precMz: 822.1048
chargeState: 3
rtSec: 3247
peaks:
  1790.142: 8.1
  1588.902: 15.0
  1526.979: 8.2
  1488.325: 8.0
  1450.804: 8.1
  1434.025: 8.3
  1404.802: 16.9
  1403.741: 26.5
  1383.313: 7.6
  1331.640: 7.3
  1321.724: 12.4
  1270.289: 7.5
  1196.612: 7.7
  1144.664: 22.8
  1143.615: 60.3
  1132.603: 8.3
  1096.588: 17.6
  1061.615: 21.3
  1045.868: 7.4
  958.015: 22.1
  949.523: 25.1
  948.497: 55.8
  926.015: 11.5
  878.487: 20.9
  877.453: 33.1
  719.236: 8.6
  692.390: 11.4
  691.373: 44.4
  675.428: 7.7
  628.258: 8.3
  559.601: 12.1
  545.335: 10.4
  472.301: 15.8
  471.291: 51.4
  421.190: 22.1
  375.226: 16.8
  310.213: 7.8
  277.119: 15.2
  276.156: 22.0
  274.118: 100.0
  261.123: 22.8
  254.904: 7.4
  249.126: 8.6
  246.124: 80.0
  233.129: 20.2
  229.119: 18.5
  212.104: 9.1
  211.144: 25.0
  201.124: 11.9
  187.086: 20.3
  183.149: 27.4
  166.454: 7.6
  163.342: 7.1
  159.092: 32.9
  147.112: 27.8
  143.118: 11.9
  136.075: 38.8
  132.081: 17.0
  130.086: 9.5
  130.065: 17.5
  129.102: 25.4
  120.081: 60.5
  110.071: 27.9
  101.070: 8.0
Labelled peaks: 129.102 = y1-H2O; 130.086 = y1-NH3; 136.075 = Imm-Y; 147.112 = y1; 159.092 = Imm-W; 471.291 = y4; 691.373 = y6; 877.453 = y7; 948.497 = y8; 958.015 = y16-NH3++; 1143.615 = b10; 1403.741 = b12
Potential peptides:
1) ASINM[Oxidation]LRIVEPYIAWGYPNLK [0.90]
Modified residues: oxidation on M5
Formula: C115H178N28O30S
Theoretical neutral mass: 2463.2984 Da
Explained intensity: 32%
Cleavages seen: 7 of 20
Protein match: Large ribosomal subunit protein uL30 (RPL7, P18124)
Order taken from the database: A1-E10, P11-Y12, G16-Y17, P18-L20

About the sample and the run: Sample source (organism): Homo sapiens. The digesting enzyme was trypsin. Fragmentation mode: HCD.